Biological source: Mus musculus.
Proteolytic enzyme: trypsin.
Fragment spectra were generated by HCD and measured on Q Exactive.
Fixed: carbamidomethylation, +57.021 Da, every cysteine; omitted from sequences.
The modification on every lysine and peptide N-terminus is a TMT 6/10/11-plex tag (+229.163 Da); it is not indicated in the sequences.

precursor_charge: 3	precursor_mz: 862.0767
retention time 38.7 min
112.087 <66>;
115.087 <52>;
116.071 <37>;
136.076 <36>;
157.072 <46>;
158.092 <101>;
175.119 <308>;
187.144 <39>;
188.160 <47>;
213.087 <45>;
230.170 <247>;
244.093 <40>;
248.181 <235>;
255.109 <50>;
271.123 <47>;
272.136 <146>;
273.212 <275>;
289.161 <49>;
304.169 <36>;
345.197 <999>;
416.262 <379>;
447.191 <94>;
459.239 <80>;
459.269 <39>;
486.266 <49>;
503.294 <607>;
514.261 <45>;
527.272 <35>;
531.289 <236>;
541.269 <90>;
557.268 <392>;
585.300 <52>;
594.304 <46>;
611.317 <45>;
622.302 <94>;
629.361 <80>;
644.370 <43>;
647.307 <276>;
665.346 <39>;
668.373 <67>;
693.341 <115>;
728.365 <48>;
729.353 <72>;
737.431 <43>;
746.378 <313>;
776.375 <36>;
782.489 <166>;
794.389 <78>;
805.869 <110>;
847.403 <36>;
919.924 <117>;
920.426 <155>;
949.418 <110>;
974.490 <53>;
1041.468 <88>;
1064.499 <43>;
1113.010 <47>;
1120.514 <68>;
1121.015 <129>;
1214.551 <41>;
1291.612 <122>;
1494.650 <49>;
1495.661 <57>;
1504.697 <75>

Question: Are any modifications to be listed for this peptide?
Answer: Yes, specifically deamidation on N1.

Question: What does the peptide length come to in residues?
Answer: The peptide has 20 residues.

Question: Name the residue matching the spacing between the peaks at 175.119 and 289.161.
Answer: They sit 114.042 apart, and that matches asparagine (N) (residue mass 114.043).

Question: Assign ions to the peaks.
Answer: 345.197 [b1] | 503.294 [y4] | 746.378 [y6] | 175.119 [y1] | 647.307 [b9 2+] | 230.170 [whole tag] | 920.426 [b14 2+ isotope] | 272.136 [y2-NH3] | 1121.015 [y19 2+ isotope] | 1291.612 [y11] | 919.924 [b14 2+] | 693.341 [b4] | 805.869 [b12 2+] | 158.092 [y1-NH3] | 622.302 [b3] | 541.269 [b7 2+] | 1041.468 [b16 2+] | 459.239 [b2] | 794.389 [b5] | 729.353 [y6-NH3] | 1120.514 [y19 2+] | 112.087 [imm(R-NH3)] | 974.490 [y8] | 289.161 [y2] | 486.266 [y4-NH3] | 728.365 [y6-H2O] | 594.304 [a3] | 213.087 [internal PD] | 1064.499 [b7-NH3] | 244.093 [internal DQ] | 665.346 [a4] | 776.375 [b5-H2O] | 136.076 [imm(Y)]

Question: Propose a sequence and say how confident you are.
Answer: N(+0.98)NYATMRPDSTEIDQDTINR
How sure: near certain, 98%

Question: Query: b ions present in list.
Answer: b1, b2, b3, b4, b5, b7, b9, b12, b14 and b16.

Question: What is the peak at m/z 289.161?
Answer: m/z 289.161 is labelled y2, which refers to the last 2 residues (NR), charge 1+.

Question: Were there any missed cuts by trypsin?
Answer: No site was missed.

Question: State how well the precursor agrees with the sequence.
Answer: Theory gives m/z 862.0764; the error is then +0.3 ppm.